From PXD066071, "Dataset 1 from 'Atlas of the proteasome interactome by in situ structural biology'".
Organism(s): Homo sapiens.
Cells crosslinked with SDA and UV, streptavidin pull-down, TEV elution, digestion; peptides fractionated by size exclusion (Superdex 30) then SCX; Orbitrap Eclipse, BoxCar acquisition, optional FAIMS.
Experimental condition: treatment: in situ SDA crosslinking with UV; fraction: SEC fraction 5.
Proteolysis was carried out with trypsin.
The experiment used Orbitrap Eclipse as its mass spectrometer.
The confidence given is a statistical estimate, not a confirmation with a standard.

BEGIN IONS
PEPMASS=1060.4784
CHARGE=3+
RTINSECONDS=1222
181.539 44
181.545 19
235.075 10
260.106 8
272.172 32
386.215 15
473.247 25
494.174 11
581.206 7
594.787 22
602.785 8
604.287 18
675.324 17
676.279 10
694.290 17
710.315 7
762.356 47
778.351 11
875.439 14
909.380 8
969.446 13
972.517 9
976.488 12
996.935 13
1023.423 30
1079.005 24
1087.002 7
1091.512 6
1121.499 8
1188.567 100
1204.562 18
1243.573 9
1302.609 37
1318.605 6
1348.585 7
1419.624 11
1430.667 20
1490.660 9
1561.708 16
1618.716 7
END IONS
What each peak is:
* 272.172 = y2
* 386.215 = y3
* 473.247 = y4
* 604.287 = y5
* 675.324 = y6
* 762.356 = y7
* 875.439 = y8
* 976.488 = y9
* 1091.512 = y10
* 1188.567 = y11
* 594.787 = y11++
* 1302.609 = y12
* 1430.667 = y13
* 1561.708 = y14
* 1079.005 = y20++
* 1243.573 = y23++
* 235.075 = b2
* 494.174 = b4
* 581.206 = b5
* 694.290 = b6
* 909.380 = b8
* 1023.423 = b9
* 1348.585 = b12
* 1419.624 = b13
* 1490.660 = b14
* 1618.716 = b15
* 676.279 = b6-H2O
* 260.106 = MQ internal
Leading candidate: SM(+15.99)MQSLSQNPDLAAQMQNPDTLSAMSNPR
Confidence: high, 90%
Alternatives: SMM(+15.99)QSLSQNPDLAAQMQNPDTLSAMSNPR, very low, 10%
The peaks do not settle the modification site.
Theoretical neutral mass: 3178.4152 Da | Matched intensity: 77% | Cleavages seen: 22 of 28 | Source protein: Isoform 2 of Ubiquilin-1 (UBQLN1, Q9UMX0-2) | Position in protein: 402-430 | Taxon: Homo sapiens | Neutral mass: 3178.413 Da